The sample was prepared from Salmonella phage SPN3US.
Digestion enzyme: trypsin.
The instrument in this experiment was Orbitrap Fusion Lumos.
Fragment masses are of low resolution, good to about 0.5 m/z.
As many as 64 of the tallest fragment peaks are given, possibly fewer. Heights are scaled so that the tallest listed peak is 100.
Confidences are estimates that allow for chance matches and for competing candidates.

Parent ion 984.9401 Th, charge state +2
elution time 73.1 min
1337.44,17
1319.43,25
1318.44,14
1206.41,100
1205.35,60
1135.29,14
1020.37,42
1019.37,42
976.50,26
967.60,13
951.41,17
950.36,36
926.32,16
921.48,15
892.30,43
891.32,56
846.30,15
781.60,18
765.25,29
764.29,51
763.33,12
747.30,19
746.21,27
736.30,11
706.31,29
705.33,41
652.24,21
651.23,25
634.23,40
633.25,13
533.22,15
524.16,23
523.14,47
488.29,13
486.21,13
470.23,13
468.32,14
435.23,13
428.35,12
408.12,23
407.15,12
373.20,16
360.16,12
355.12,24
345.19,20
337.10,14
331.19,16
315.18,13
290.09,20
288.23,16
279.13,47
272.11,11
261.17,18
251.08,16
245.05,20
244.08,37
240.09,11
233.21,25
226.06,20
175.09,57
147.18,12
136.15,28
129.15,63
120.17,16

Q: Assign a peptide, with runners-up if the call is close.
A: YDEDKIWQWATNEDR, confident

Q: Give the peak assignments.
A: 175.09 y1; 251.08 a2; 272.11 y2-H2O; 279.13 b2; 290.09 y2; 408.12 b3; 523.14 b4; 533.22 y4; 633.25 b5-H2O; 634.23 y5; 651.23 b5; 705.33 y6; 736.30 a6; 746.21 b6-H2O; 764.29 b6; 765.25 b6 isotope; 781.60 y12^2+; 891.32 y7; 950.36 b7; 951.41 b7 isotope; 1019.37 y8; 1205.35 y9; 1318.44 y10 or b10-NH3

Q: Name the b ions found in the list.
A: b2, b3, b4, b5, b6 and b7.

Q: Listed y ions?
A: y1, y2, y4, y5, y6, y7, y8, y9 and y12.

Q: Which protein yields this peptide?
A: Uncharacterized protein (SPN3US_0024, G5DEB7), residues 142 to 156.

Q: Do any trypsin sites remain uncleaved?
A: Number missed: 1, directly after K5.